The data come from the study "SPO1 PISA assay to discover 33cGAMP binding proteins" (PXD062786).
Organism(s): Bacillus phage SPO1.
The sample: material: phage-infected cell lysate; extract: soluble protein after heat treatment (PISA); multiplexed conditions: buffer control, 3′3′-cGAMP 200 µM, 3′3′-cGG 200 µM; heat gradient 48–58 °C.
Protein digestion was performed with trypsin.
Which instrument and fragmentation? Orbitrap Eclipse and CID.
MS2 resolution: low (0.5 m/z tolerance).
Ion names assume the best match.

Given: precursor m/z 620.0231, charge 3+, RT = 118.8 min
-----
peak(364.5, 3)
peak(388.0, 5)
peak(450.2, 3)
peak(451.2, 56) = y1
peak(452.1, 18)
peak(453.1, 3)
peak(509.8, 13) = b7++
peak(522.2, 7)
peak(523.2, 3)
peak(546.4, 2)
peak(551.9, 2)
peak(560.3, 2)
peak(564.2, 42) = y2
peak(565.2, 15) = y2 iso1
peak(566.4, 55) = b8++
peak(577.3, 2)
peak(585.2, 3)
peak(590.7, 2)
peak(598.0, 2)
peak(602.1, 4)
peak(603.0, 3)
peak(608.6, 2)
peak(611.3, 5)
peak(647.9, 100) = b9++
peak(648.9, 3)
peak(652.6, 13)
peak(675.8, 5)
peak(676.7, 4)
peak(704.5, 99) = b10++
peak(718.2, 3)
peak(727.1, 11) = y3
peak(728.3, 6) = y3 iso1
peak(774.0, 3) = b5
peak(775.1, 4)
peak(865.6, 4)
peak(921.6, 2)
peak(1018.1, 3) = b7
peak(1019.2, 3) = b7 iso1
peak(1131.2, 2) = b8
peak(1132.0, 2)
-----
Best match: (+304.21)-QGANVEDLYIK(+304.21)
Confidence: secure, 99%
Theoretical neutral mass: 1857.0493 Da | Precursor mass error: -1.0 ppm | Bonds covered: 5 of 10 | Observed mass: 1857.047 Da | Stretches of unproven order: Q1-V5, E6-D7